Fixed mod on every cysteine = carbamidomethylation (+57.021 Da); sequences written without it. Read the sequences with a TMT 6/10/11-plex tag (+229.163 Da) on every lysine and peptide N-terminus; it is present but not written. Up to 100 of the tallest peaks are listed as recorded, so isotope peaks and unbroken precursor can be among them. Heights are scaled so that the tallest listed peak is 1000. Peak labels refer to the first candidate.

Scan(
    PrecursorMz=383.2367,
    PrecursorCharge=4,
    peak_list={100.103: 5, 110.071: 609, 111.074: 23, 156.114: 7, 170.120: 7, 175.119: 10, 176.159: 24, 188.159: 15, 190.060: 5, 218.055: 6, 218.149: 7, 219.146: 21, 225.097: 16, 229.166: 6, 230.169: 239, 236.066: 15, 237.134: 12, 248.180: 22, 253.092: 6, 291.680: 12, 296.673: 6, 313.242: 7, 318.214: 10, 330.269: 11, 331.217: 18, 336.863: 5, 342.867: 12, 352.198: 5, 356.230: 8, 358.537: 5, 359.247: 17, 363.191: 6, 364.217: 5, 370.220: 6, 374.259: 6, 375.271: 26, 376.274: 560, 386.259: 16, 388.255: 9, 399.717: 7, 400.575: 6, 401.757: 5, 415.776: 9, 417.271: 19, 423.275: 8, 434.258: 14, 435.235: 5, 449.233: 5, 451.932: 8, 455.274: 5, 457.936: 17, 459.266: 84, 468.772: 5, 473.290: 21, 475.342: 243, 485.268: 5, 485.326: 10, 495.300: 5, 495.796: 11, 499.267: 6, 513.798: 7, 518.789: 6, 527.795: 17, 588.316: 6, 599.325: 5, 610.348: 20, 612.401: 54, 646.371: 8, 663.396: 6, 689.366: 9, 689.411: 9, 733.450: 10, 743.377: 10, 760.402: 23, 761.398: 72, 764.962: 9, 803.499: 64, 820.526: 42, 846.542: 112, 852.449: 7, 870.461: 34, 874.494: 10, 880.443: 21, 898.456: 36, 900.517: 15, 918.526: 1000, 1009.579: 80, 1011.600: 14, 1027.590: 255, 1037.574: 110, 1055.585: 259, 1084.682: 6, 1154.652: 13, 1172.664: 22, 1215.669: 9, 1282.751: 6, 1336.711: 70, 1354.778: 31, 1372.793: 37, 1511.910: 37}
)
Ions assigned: 376.274: y1; 475.342: y2; 612.401: y3; 364.217: y4++; 1084.682: y5; 400.575: y6+++; 331.217: b1; 803.499: b3; 918.526: b4; 1055.585: b5; 1154.652: b6; 359.247: y1-NH3; 900.517: b4-H2O; 1037.574: b5-H2O; 1027.590: a5; 225.097: int(DH-CO); 237.134: int(HV); 253.092: int(DH); 473.290: int(DK); 588.316: int(DKD); 610.348: int(KDH); 110.071: H immonium; 230.169: cleaved tag; 111.074: H immonium iso1
Suggested sequence: TDKDHVK (confidence 99%)
Mods: only the fixed ones
Molecular formula: C59[13C]12H119N14[15N]3O19
Monoisotopic mass: 1528.9182 Da
Error: -0.3 ppm
Bonds covered: 6 of 6
Organism: Nematostella vectensis

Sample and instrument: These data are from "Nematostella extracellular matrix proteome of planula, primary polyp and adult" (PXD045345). The analysed material came from Nematostella vectensis. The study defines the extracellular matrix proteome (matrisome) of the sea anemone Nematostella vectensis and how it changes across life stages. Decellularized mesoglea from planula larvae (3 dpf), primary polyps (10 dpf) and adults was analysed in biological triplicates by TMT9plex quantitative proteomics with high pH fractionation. Sample conditions: material: decellularized mesoglea (extracellular matrix). The digestion used trypsin. The spectra were recorded on Q Exactive.